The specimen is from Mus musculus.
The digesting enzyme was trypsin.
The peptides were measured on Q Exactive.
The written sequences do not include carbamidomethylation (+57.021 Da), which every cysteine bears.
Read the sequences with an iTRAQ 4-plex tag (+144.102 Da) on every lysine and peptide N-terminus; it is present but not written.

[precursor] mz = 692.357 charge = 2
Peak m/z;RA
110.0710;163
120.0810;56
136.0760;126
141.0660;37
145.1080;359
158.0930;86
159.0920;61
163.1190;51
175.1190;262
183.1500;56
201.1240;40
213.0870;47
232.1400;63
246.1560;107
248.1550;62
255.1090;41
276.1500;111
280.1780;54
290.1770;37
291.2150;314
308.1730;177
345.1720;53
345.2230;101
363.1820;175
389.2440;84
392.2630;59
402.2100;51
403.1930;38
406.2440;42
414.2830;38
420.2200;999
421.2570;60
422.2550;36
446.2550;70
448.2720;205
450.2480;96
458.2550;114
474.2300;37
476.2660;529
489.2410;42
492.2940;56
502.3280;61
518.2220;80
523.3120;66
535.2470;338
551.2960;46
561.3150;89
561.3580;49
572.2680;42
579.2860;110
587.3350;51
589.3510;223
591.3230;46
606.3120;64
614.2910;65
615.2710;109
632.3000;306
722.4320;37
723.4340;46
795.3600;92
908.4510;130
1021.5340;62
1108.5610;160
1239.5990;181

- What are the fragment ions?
  y1 +R = 175.1190, y2 +G = 232.1400, y4 +ST = 420.2200, y5 +N(+0.98) = 535.2470, y6 +P = 632.3000, y7 +Y = 795.3600, y8 +L = 908.4510, y9 +L = 1021.5340, y10 +S = 1108.5610, b1 +M = 276.1500, b2 +S = 363.1820, b3 +L = 476.2660, b4 +L = 589.3510, y1-NH3 = 158.0930, y4-H2O = 402.2100, y4-NH3 = 403.1930, y5-NH3 = 518.2220, y6-H2O = 614.2910, y6-NH3 = 615.2710, b2-H2O = 345.1720, b3-H2O = 458.2550, a1 = 248.1550, a3 = 448.2720, a4 = 561.3580, int(SL) = 201.1240, int(PN(+0.98)) = 213.0870, Y immonium = 136.0760, tag ion = 145.1080

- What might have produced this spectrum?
  MSLLYPN(+0.98)STGR
How sure: firm, 99%
Other candidates: -

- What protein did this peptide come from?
  Peroxiredoxin-6 (Prdx6b, Q8BG37), residues 145 to 155.

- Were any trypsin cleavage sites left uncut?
  None.

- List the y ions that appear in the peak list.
  y1, y2, y4, y5, y6, y7, y8, y9 and y10.